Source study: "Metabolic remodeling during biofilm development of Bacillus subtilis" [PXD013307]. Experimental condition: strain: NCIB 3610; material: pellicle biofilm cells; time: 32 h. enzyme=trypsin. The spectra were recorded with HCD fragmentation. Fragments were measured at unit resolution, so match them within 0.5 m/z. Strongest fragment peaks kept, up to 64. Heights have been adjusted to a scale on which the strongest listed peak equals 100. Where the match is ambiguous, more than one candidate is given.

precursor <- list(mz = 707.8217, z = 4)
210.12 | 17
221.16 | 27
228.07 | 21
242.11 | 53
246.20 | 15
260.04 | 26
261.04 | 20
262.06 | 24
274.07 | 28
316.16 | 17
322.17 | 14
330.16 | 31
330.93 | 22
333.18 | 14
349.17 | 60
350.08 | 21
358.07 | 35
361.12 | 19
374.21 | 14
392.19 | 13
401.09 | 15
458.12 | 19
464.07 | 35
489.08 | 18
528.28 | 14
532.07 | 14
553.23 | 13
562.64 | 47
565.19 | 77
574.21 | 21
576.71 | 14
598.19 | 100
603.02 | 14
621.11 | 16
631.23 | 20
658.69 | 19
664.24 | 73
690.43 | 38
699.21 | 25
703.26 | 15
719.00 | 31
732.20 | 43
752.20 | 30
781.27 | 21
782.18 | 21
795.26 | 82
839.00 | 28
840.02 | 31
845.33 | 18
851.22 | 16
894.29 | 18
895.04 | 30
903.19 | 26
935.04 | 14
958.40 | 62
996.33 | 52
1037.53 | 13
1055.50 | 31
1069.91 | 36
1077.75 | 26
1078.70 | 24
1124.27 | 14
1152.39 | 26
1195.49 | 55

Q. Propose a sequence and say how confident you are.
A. DSGASASVYWQDGGHQLTQHEAEQAR [0.99]

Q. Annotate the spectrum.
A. 228.07 = y2-18, 242.11 = b3-18, 246.20 = y2, 260.04 = b3, 374.21 = y3, 489.08 = b6, 574.21 = y5, 703.26 = y6, 719.00 = y18^3+, 839.00 = y15^2+, 903.19 = y16^2+, 996.33 = y17^2+, 1077.75 = y18^2+, 1152.39 = b11

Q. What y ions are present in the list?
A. y2, y3, y5, y6, y15, y16, y17 and y18.